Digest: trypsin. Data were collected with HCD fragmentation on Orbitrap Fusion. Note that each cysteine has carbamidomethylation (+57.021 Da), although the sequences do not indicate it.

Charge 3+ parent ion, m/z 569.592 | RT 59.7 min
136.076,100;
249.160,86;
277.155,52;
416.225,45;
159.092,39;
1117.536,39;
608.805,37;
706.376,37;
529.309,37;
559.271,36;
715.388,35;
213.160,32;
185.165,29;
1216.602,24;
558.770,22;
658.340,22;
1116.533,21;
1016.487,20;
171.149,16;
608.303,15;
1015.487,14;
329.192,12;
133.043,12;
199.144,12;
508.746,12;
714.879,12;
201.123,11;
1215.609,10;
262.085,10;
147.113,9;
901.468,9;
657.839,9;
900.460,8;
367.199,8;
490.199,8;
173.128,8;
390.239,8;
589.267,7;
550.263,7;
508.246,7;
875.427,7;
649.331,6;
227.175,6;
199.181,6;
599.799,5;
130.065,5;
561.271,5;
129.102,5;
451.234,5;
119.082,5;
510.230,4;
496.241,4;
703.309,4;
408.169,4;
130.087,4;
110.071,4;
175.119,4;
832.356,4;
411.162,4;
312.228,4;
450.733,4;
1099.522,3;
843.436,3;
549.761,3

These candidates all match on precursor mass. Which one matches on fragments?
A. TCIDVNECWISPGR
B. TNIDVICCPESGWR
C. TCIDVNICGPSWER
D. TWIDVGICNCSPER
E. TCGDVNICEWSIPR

Which one? A, TCIDVNECWISPGR.

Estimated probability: 99%
Peaks accounted for: 133.043 (imm(C(cam))) | 159.092 (imm(W)) | 175.119 (y1) | 262.085 (b2) | 329.192 (y3) | 416.225 (y4) | 490.199 (b4) | 529.309 (y5) | 561.271 (a5) | 589.267 (b5) | 703.309 (b6) | 715.388 (y6) | 832.356 (b7) | 875.427 (y7)
Likely interfering peptide: YLIVVTDGHPLEGYK, 3+, precursor 568.64. Ions: 147.113 (y1) | 277.155 (b2) | 367.199 (y3) | 390.239 (b3) | 496.241 (y4) | 706.376 (y6) | 843.436 (y7) | 900.460 (y8) | 1015.487 (y9) | 1116.533 (y10) | 1215.609 (y11)